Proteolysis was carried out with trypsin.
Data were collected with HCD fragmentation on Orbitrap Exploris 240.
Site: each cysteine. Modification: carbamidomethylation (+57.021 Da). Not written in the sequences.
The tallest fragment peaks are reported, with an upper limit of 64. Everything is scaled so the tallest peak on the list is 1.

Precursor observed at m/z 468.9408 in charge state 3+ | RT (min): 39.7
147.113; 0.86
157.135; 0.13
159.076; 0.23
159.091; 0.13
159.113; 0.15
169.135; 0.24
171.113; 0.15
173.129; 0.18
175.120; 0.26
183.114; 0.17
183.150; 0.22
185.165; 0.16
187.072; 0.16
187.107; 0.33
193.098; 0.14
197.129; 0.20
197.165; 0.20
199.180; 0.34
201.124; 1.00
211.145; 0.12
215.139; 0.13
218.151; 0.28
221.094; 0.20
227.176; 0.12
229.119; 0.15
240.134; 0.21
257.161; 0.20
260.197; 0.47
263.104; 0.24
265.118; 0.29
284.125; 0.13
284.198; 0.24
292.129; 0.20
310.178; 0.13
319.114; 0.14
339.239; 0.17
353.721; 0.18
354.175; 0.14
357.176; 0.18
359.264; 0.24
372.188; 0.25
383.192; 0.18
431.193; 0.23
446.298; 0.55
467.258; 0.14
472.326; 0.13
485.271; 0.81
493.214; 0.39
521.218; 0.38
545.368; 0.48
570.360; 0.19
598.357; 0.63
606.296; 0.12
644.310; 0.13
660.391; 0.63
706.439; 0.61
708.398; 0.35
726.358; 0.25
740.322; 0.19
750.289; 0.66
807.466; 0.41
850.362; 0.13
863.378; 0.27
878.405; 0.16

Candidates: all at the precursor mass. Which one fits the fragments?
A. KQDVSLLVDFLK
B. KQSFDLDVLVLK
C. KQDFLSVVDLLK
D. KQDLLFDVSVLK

D, peptide KQDLLFDVSVLK. The matched b and y ions number 4 for A, 5 for B, 4 for C and 11 for D.

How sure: 99%
Peak labels:
147.113: y1
485.271: b4
660.391: y6
598.357: b5
446.298: y4
545.368: y5
260.197: y2
807.466: y7
372.188: b3
359.264: y3
240.134: b2-17
257.161: b2
570.360: a5
357.176: int QDL
467.258: b4-18
354.175: b3-18
215.139: y4-17^2